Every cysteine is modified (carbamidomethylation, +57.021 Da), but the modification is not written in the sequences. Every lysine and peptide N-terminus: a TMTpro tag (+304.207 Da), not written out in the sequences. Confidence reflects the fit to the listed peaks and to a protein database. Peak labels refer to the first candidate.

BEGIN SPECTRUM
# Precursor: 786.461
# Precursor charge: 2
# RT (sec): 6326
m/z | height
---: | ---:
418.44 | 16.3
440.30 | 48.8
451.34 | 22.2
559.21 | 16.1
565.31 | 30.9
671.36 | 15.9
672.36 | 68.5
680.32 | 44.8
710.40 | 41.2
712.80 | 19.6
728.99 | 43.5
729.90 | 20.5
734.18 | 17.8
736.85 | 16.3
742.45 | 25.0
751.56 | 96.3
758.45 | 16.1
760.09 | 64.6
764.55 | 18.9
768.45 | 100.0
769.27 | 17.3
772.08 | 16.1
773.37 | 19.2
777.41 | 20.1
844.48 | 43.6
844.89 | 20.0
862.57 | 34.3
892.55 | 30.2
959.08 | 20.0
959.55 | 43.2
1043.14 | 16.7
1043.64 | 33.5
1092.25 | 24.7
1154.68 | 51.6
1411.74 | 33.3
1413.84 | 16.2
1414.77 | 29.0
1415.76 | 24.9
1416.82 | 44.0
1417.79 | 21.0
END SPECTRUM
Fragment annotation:
y8	892.55
y10	1154.68
b1	418.44
b2	565.31
b3	680.32
y7-H2O	773.37
precursor-H2O 2+	777.41
Interpretation: IFDTTLAIFAR - 90%
Calculated mass: 1570.9044 Da
Share of listed intensity explained: 16%
Cleavages seen: 3 of 10
Organism: Streptomyces formicae
Measured neutral mass: 1570.907 Da
Order not shown by the fragments: T4-R11

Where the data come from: Source organism: Streptomyces formicae. Proteins were digested with trypsin. Tandem mass spectra were obtained on Orbitrap Eclipse by means of CID fragmentation. Fragment tolerance: 0.5 m/z.